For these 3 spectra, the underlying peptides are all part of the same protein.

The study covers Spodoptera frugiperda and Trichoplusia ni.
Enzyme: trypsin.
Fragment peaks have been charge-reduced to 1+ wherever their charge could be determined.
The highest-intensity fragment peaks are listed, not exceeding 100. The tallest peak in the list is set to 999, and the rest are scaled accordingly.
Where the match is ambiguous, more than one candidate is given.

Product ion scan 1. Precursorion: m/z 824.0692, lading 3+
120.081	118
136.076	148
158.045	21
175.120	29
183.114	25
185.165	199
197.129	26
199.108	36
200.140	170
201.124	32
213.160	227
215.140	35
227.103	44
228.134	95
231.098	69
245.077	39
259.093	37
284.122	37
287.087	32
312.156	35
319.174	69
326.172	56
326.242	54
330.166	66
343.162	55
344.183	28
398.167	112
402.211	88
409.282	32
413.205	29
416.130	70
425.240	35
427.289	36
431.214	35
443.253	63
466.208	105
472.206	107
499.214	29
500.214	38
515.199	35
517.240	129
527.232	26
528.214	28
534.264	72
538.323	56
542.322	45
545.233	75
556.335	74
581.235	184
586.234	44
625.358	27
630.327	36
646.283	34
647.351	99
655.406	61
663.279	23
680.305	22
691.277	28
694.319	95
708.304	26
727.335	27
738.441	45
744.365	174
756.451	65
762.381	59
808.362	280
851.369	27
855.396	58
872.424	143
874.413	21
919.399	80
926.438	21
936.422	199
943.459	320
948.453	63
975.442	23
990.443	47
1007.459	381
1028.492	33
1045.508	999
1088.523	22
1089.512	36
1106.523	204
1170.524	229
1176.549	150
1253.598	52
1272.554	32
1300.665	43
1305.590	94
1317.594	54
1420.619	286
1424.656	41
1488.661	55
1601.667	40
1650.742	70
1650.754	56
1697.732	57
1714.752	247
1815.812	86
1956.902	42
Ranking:
#1 VIITEVTPEGNFYAQNIDM[+15.9949]GSR - 0.99
Ion assignments: 120.081: imm F, 136.076: imm Y, 175.120: y1, 185.165: a2, 213.160: b2, 284.122: internal-PEG, 312.156: internal-TEV-H2O, 319.174: y3, 326.172: internal-ITE-H2O, 326.242: b3, 330.166: internal-TEV, 343.162: internal-NID, 344.183: internal-ITE, 398.167: internal-PEGN, 402.211: y4-CH4SO, 409.282: b4-H2O, 427.289: b4, 431.214: internal-TEVT, 443.253: internal-ITEV, 466.208: y4, 517.240: y5-CH4SO, 538.323: b5-H2O, 545.233: internal-PEGNF, 556.335: b5, 581.235: y5, 655.406: b6, 694.319: y6, 708.304: internal-PEGNFY, 738.441: b7-H2O, 744.365: y7-CH4SO, 756.451: b7, 808.362: y7, 872.424: y8-CH4SO, 919.399: y8-NH3, 936.422: y8, 943.459: y9-CH4SO, 1007.459: y9, 1106.523: y10-CH4SO, 1170.524: y10, 1253.598: y11-CH4SO, 1317.594: y11, 1424.656: y13-CH4SO, 1488.661: y13, 1650.754: y15-CH4SO, 1697.732: y15-NH3, 1714.752: y15, 1815.812: y16

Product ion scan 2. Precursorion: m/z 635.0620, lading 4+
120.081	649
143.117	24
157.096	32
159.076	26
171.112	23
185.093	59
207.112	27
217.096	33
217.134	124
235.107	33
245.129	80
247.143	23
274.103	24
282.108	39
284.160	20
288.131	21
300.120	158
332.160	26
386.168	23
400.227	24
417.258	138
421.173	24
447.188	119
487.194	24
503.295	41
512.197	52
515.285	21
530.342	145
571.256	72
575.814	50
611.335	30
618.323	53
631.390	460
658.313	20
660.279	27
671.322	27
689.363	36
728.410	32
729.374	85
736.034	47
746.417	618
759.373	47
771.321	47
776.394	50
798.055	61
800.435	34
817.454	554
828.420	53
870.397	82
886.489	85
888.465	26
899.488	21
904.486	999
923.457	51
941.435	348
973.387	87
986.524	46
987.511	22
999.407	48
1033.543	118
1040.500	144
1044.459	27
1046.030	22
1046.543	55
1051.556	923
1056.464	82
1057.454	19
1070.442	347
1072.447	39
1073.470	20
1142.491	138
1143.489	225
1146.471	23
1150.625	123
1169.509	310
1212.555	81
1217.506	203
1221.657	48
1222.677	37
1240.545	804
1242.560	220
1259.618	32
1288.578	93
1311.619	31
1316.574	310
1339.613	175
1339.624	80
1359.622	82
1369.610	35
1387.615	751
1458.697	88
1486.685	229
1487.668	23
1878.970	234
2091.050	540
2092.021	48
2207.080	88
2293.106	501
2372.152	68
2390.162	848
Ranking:
#1 FPSDPDDRSEAVAVFSADTLNRK - 0.99
Ion assignments: 120.081: imm F, 143.117: internal-AV-CO, 157.096: internal-PS-CO, 159.076: internal-SA, 171.112: internal-AV, 185.093: internal-PS, 207.112: internal-FS-CO, 217.096: internal-FS-H2O, 217.134: a2, 235.107: internal-FS, 245.129: b2, 247.143: internal-VF, 274.103: internal-SAD, 282.108: internal-PSD-H2O, 300.120: internal-PSD, 332.160: b3, 400.227: y3-NH3, 417.258: y3, 421.173: internal-FSAD, 447.188: b4, 512.197: internal-PSDPD, 530.342: y4, 575.814: y10^2+, 611.335: y11^2+, 631.390: y5, 728.410: y6-H2O, 736.034: y20^3+, 746.417: y6, 800.435: y7-NH3, 817.454: y7, 904.486: y8, 1033.543: y9-H2O, 1046.030: y19^2+, 1051.556: y9, 1146.471: b10, 1150.625: y10, 1217.506: b11, 1221.657: y11, 1288.578: a12, 1316.574: b12, 1359.622: a13, 1369.610: b13-H2O, 1387.615: b13, 1458.697: a14, 1486.685: b14, 1878.970: y17, 2091.050: y19, 2293.106: y21, 2372.152: y22-H2O, 2390.162: y22

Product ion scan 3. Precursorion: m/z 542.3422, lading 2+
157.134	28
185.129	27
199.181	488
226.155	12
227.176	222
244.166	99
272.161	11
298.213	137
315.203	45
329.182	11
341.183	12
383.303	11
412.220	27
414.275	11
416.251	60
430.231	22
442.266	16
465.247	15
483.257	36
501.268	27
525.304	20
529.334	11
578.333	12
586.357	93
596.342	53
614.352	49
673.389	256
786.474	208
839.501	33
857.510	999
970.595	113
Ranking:
#1 IIALSGITAPK - 0.99
Ion assignments: 157.134: internal-IA-CO, 185.129: internal-IA, 199.181: a2, 226.155: y2-H2O, 227.176: b2, 244.166: y2, 272.161: internal-ALS, 298.213: b3, 315.203: y3, 329.182: internal-ALSG, 416.251: y4, 529.334: y5, 586.357: y6, 673.389: y7, 786.474: y8, 839.501: y9-H2O, 857.510: y9, 970.595: y10

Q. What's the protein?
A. Staphylococcal nuclease domain-containing protein 1 (LOC113498757, A0A7E5W287, Trichoplusia ni).

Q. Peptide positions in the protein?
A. IIALSGITAPK (39-49), VIITEVTPEGNFYAQNIDMGSR (672-693), FPSDPDDRSEAVAVFSADTLNRK (789-811).

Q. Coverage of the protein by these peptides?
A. They account for 56 of the protein's 895 residues (6%).